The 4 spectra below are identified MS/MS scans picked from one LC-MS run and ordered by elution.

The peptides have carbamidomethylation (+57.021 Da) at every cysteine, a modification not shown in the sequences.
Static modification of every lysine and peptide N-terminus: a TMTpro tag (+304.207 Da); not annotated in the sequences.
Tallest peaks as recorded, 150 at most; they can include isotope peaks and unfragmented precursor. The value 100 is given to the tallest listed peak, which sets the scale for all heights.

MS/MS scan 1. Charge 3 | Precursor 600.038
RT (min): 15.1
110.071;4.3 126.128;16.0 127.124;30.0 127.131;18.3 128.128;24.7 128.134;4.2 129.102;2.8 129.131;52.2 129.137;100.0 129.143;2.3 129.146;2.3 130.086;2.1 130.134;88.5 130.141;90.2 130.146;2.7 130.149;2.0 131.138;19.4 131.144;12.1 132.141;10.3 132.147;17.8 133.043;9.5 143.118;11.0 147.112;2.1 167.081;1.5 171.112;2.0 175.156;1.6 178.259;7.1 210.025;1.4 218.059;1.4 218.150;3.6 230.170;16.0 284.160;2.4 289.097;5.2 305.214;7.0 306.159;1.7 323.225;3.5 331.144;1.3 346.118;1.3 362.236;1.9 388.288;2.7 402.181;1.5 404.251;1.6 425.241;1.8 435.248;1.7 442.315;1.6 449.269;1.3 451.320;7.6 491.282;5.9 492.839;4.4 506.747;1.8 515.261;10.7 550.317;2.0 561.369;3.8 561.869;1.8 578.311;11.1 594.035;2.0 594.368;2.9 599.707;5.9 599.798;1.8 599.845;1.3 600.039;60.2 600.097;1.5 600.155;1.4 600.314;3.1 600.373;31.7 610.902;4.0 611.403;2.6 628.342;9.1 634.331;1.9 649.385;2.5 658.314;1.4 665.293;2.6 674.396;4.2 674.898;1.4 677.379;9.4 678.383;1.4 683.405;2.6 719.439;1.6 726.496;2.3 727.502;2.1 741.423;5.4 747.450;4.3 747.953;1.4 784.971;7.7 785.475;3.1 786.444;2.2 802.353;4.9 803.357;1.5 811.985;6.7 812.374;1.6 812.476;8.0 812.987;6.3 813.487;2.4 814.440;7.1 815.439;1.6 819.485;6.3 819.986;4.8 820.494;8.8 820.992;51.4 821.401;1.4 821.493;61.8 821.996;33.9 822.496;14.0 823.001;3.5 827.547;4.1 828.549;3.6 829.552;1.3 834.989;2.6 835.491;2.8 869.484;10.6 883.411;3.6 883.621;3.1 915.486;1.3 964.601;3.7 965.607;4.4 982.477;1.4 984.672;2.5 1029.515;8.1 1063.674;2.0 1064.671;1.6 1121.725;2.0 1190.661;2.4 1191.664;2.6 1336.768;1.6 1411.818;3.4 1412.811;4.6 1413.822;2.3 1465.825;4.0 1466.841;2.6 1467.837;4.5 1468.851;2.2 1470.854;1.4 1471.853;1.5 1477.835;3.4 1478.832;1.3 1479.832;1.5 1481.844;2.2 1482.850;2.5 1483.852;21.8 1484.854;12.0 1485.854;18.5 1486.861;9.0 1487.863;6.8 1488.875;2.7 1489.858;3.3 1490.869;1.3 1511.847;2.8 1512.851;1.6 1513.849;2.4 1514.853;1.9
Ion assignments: [(451.320, "y1"), (883.621, "y2"), (442.315, "y2^2"), (984.672, "y3"), (492.839, "y3^2"), (1121.725, "y4"), (561.369, "y4^2"), (610.902, "y5^2"), (362.236, "b1"), (449.269, "b2"), (578.311, "b3"), (677.379, "b4"), (814.440, "b5"), (915.486, "b6"), (674.396, "b7^2"), (550.317, "a3"), (649.385, "a4"), (786.444, "a5"), (594.035, "precursor-H2O^3"), (594.368, "precursor-NH3^3"), (600.039, "precursor^3"), (110.071, "imm. H"), (305.214, "cleaved tag"), (126.128, "tag reporter"), (127.124, "tag reporter"), (127.131, "tag reporter"), (128.128, "tag reporter"), (128.134, "tag reporter"), (129.131, "tag reporter"), (129.137, "tag reporter"), (129.143, "tag reporter"), (129.146, "tag reporter"), (130.134, "tag reporter"), (130.141, "tag reporter"), (130.146, "tag reporter"), (131.138, "tag reporter"), (131.144, "tag reporter"), (132.141, "tag reporter"), (132.147, "tag reporter"), (561.869, "y4^2 iso1"), (611.403, "y5^2 iso1"), (674.898, "b7^2 iso1"), (678.383, "b4 iso1"), (815.439, "b5 iso1")]
Proposed peptide: GSEVHTKK
Confidence in the match: almost certain, 99%

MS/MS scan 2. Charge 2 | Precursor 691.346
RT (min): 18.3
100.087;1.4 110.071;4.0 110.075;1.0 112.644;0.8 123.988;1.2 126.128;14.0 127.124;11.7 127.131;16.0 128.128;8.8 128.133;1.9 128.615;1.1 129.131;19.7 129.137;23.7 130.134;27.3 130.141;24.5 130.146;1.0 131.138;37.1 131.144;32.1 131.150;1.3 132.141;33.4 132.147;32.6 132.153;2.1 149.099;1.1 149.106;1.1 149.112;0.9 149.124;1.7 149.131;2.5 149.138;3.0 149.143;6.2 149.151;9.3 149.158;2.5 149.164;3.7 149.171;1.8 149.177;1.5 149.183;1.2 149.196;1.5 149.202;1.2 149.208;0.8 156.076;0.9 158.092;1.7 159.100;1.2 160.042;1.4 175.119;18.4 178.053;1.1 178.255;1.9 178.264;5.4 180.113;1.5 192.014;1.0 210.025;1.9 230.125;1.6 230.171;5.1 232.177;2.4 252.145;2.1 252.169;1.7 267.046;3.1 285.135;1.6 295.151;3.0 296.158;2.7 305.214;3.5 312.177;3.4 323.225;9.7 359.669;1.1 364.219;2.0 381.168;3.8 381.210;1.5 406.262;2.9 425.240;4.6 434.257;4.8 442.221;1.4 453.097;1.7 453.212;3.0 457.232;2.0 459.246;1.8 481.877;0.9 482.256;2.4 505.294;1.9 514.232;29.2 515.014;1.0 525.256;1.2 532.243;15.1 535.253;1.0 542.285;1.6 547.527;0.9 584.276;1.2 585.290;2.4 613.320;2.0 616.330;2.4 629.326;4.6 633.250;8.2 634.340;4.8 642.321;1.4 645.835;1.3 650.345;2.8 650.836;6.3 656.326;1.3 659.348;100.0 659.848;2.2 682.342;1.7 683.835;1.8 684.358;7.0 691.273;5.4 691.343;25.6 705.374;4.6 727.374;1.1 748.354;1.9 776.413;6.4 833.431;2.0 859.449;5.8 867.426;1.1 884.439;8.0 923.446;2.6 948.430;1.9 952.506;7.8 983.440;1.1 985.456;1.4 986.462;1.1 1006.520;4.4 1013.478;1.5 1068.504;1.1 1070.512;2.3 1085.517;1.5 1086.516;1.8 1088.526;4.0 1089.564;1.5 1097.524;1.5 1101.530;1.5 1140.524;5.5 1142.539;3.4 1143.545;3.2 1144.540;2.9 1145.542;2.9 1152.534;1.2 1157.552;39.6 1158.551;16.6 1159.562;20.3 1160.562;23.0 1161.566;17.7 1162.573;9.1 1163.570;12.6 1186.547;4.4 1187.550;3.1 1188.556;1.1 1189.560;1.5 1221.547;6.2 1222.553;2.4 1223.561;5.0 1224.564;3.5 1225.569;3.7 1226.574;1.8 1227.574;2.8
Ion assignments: [(175.119, "y1"), (312.177, "y2"), (459.246, "y3"), (748.354, "y6"), (948.430, "y8"), (434.257, "b1"), (505.294, "b2"), (634.340, "b3"), (705.374, "b4"), (776.413, "b5"), (923.446, "b6"), (1070.512, "b7"), (158.092, "y1-NH3"), (295.151, "y2-NH3"), (442.221, "y3-NH3"), (542.285, "y4-CH4SO"), (613.320, "y5-CH4SO"), (684.358, "y6-CH4SO"), (884.439, "y8-CH4SO"), (616.330, "b3-H2O"), (859.449, "b6-CH4SO"), (1006.520, "b7-CH4SO"), (1189.560, "b8-H2O"), (406.262, "a1"), (659.348, "precursor-CH4SO^2"), (682.342, "precursor-H2O^2"), (691.343, "precursor^2"), (110.071, "imm. H"), (305.214, "cleaved tag"), (126.128, "tag reporter"), (127.124, "tag reporter"), (127.131, "tag reporter"), (128.128, "tag reporter"), (128.133, "tag reporter"), (129.131, "tag reporter"), (129.137, "tag reporter"), (130.134, "tag reporter"), (130.141, "tag reporter"), (130.146, "tag reporter"), (131.138, "tag reporter"), (131.144, "tag reporter"), (131.150, "tag reporter"), (132.141, "tag reporter"), (132.147, "tag reporter"), (132.153, "tag reporter"), (659.848, "precursor-CH4SO^2 iso1")]
Proposed peptide: EAEAAM[Oxidation]FHR
Confidence in the match: highly likely, 90%

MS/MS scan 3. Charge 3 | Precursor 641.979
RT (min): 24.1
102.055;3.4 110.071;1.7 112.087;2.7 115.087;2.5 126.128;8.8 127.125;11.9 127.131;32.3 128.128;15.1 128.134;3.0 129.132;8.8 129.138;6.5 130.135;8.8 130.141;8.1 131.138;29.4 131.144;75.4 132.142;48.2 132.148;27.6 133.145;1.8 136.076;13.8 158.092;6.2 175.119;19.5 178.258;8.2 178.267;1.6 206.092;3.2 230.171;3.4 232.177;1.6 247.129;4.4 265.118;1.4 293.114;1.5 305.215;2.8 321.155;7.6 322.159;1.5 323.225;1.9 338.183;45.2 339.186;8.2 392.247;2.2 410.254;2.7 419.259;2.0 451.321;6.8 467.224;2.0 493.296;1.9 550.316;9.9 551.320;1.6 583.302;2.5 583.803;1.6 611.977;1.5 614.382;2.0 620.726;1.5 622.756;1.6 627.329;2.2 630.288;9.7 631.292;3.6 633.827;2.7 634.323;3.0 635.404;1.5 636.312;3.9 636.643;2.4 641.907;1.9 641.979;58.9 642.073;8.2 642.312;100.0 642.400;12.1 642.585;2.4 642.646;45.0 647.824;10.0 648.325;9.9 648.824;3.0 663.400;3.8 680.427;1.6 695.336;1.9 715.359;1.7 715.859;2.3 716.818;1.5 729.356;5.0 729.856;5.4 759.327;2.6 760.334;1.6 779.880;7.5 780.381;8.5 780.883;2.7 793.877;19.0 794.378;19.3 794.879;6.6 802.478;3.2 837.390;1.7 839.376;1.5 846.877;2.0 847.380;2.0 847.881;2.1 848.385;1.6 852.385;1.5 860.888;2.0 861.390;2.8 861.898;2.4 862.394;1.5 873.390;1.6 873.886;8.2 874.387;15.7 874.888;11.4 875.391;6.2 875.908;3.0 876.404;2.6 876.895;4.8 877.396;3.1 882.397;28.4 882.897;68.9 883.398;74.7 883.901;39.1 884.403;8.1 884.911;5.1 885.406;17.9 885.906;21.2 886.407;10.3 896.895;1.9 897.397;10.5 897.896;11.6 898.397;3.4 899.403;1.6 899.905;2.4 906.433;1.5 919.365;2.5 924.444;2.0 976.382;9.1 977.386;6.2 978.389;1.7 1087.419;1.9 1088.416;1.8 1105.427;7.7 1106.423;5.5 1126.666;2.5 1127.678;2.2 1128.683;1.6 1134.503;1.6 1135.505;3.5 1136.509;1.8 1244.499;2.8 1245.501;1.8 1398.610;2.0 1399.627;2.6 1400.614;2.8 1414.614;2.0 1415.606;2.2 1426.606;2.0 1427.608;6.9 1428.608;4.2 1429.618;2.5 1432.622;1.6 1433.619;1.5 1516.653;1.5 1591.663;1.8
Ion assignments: [(175.119, "y1"), (338.183, "y2"), (467.224, "y3"), (630.288, "y4"), (759.327, "y5"), (919.365, "y6"), (976.382, "y7"), (1105.427, "y8"), (392.247, "b1"), (493.296, "b2"), (550.316, "b3"), (663.400, "b4"), (410.254, "b5^2"), (583.302, "b8^2"), (647.824, "b9^2"), (729.356, "b10^2"), (793.877, "b11^2"), (158.092, "y1-NH3"), (321.155, "y2-NH3"), (1087.419, "y8-H2O"), (1244.499, "y9-NH3"), (622.756, "y9-NH3^2"), (1414.614, "y11-NH3"), (802.478, "b5-NH3"), (635.404, "a4"), (641.979, "precursor^3"), (102.055, "imm. E"), (112.087, "imm. R-NH3"), (136.076, "imm. Y"), (305.215, "cleaved tag"), (126.128, "tag reporter"), (127.125, "tag reporter"), (127.131, "tag reporter"), (128.128, "tag reporter"), (128.134, "tag reporter"), (129.132, "tag reporter"), (129.138, "tag reporter"), (130.135, "tag reporter"), (130.141, "tag reporter"), (131.138, "tag reporter"), (131.144, "tag reporter"), (132.142, "tag reporter"), (132.148, "tag reporter"), (133.145, "tag reporter"), (322.159, "y2-NH3 iso1"), (339.186, "y2 iso1"), (551.320, "b3 iso1"), (583.803, "b8^2 iso1"), (631.292, "y4 iso1"), (642.312, "precursor^3 iso1"), (642.646, "precursor^3 iso2"), (648.325, "b9^2 iso1"), (648.824, "b9^2 iso2"), (729.856, "b10^2 iso1"), (760.334, "y5 iso1"), (794.378, "b11^2 iso1"), (794.879, "b11^2 iso2"), (977.386, "y7 iso1"), (978.389, "y7 iso2"), (1088.416, "y8-H2O iso1"), (1106.423, "y8 iso1"), (1245.501, "y9-NH3 iso1"), (1415.606, "y11-NH3 iso1")]
Proposed peptide: STGLREGCEYEYR
Confidence in the match: almost certain, 99%

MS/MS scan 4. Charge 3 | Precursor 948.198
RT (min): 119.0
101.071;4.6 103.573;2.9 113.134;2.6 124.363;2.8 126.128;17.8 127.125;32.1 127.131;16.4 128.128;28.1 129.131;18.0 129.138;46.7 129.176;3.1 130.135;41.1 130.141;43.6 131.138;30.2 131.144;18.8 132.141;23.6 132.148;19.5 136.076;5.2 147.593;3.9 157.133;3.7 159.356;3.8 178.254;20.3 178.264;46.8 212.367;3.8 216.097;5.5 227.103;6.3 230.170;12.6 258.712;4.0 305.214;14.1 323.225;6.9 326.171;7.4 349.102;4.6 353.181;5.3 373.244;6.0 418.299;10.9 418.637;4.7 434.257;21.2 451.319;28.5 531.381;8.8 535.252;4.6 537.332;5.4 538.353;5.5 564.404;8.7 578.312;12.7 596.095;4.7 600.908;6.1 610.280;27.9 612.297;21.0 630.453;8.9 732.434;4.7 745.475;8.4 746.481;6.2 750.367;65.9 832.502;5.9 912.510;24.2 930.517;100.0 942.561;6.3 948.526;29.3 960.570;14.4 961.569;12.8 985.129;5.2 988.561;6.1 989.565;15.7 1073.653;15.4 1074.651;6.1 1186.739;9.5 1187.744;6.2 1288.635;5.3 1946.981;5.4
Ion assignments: [(451.319, "y1"), (564.404, "y2"), (418.299, "b1"), (531.381, "b2"), (630.453, "b3"), (745.475, "b4"), (832.502, "b5"), (960.570, "b6"), (1073.653, "b7"), (1186.739, "b8"), (942.561, "b6-H2O"), (101.071, "imm. Q"), (136.076, "imm. Y"), (305.214, "cleaved tag"), (126.128, "tag reporter"), (127.125, "tag reporter"), (127.131, "tag reporter"), (128.128, "tag reporter"), (129.131, "tag reporter"), (129.138, "tag reporter"), (130.135, "tag reporter"), (130.141, "tag reporter"), (131.138, "tag reporter"), (131.144, "tag reporter"), (132.141, "tag reporter"), (132.148, "tag reporter"), (746.481, "b4 iso1"), (961.569, "b6 iso1"), (1074.651, "b7 iso1"), (1187.744, "b8 iso1")]
Proposed peptide: LLVDSQLLQQLYQDSDDLK
Confidence in the match: almost certain, 99%

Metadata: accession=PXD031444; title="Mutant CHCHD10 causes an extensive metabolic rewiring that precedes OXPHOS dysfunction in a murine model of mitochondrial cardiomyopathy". Species sampled: Mus musculus. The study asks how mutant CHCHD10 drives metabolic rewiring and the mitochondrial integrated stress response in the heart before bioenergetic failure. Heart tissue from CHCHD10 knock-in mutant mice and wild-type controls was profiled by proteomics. The sample: material: heart. The digest was prepared with trypsin. Mass spectrometer Orbitrap Fusion Lumos, fragmentation HCD.